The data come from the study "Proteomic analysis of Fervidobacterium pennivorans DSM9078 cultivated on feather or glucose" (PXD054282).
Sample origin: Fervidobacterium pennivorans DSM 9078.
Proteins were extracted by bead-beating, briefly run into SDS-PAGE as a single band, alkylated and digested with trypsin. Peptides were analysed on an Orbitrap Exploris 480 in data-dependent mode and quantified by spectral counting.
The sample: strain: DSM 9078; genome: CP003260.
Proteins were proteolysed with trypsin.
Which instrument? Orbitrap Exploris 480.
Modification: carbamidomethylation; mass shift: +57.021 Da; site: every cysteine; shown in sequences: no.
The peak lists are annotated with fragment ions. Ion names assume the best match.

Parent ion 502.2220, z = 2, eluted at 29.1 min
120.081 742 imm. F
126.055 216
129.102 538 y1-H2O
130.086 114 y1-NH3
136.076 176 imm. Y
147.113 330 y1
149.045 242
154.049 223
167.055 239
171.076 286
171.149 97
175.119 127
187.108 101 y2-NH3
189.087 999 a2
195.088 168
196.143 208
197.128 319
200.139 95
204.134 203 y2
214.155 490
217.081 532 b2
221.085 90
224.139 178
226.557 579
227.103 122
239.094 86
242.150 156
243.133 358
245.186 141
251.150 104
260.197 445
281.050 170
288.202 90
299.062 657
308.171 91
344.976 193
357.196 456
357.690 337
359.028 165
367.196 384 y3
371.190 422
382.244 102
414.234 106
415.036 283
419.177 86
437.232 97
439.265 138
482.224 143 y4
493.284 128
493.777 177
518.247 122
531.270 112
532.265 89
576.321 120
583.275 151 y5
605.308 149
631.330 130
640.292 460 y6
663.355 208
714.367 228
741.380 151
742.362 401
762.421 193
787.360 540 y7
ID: SEFGTDYGK, probability 99%
Calculated monoisotopic mass: 1002.4294 Da | Error: +0.0 ppm | Bonds covered: 7 of 8 | Protein's organism: Fervidobacterium pennivorans | Peptide ends: one end was not made by the enzyme | Order not fixed by the main ion series: S1-E2